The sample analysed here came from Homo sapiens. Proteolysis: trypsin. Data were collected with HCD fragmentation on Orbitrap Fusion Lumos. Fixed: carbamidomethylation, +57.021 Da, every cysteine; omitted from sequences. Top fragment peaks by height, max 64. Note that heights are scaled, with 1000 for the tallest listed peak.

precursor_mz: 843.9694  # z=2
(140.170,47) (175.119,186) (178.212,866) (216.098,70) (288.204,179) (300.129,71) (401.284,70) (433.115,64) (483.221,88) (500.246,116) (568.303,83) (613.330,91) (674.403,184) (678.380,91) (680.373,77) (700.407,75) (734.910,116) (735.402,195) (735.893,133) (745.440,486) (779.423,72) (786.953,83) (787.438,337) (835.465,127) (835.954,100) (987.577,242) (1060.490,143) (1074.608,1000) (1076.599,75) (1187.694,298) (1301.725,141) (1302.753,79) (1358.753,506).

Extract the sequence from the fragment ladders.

The precursor at m/z 843.9694, charge 2+, has a neutral mass of 1685.924 Da.

Take water plus a proton (19.018) as the start and read the y series from the C-terminus:
y1 175.119: +156.101 = R
y2 288.204: +113.085 = L/I
y3 401.284: +113.080 = L/I
y5 674.403: +273.119 = possibly C(+57.02) + L/I, or S + W (order not shown)
y6 745.440: +71.037 = A
y 987.577: +242.137 = possibly E + L/I, or K + N (order not shown)
y 1074.608: +87.031 = S
y 1187.694: +113.086 = L/I
y 1301.725: +114.031 = N
y 1358.753: +57.028 = G
MH+ exceeds the last y ion by 328.18, corresponding to a gap that this step does not resolve

b series from the N-terminal end, starting value H+ (1.007):
b 500.246: +499.239 = a gap that this step does not resolve
b 613.330: +113.084 = L/I

The steps fix (328.18 Da)GNLS(242.137 Da)A(273.119 Da)LLR, where a mass stands for residues that they leave open. Each L may be isoleucine.

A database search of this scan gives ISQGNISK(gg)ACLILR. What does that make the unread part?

Gap 328.18 -> ISQ (328.175)
Gap 242.137 -> K(gg) (242.138)
Gap 273.119 -> C(cam)L (273.115)
Whole peptide: calculated 1685.925 Da, measured 1685.924.

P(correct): 99%
Fragment matches: 175.12 (y1), 288.20 (y2), 401.28 (y3), 674.40 (y5), 745.44 (y6), 987.58 (y7), 1074.61 (y8), 1187.69 (y9), 1301.73 (y10), 1358.75 (y11), 500.25 (b5), 613.33 (b6), 734.91 (y12-H2O(2+)), 735.40 (y12-NH3(2+)), 483.22 (b5-NH3), 835.47 (precursor-NH3(2+)), 216.10 (internal SQ), 300.13 (internal QGN)